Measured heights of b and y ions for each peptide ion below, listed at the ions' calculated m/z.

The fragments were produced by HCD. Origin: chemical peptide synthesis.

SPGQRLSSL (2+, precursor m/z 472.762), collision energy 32
132.102 139 y1
185.092 150 b2
219.134 168 y2
242.114 31 b3
263.640 11 b5^2
320.182 91 b6^2
363.698 87 b7^2
370.172 12 b4
407.214 22 b8^2
419.250 3 y4
429.246 795 y8^2
526.273 64 b5
575.351 88 y5
639.357 90 b6
703.410 165 y6
726.389 146 b7
760.431 999 y7
813.421 80 b8
857.484 112 y8

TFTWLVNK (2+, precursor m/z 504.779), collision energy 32
147.113 133 y1
249.123 506 b2
261.156 623 y2
330.197 22 y5^2
350.171 78 b3
360.224 465 y3
380.721 18 y6^2
454.255 3 y7^2
473.308 476 y4
536.250 3 b4
659.388 407 y5
760.435 999 y6
907.504 62 y7

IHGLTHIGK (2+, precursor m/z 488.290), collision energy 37
147.113 200 y1
204.134 774 y2
251.150 999 b2
308.172 288 b3
317.218 330 y3
330.185 113 b6^2
363.219 91 y7^2
421.256 38 b4
431.748 969 y8^2
454.277 172 y4
522.303 536 b5
555.325 116 y5
659.362 285 b6
668.409 87 y6
725.430 796 y7
772.446 18 b7
862.489 74 y8

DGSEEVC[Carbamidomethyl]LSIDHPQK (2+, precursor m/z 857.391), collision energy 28
147.113 46 y1
173.056 46 b2
260.088 121 b3
275.171 39 y2
372.224 467 y3
389.130 104 b4
509.283 271 y4
518.173 345 b5
549.274 36 y9^2
598.808 56 y10^2
617.241 164 b6
624.310 191 y5
663.330 91 y11^2
727.851 98 y12^2
737.394 148 y6
771.367 86 y13^2
777.272 79 b7
799.878 122 y14^2
824.426 591 y7
890.356 61 b8
937.510 366 y8
977.388 28 b9
1097.541 999 y9
1196.609 451 y10
1205.499 23 b11
1325.652 216 y11
1342.558 94 b12
1454.694 24 y12
1567.669 25 b14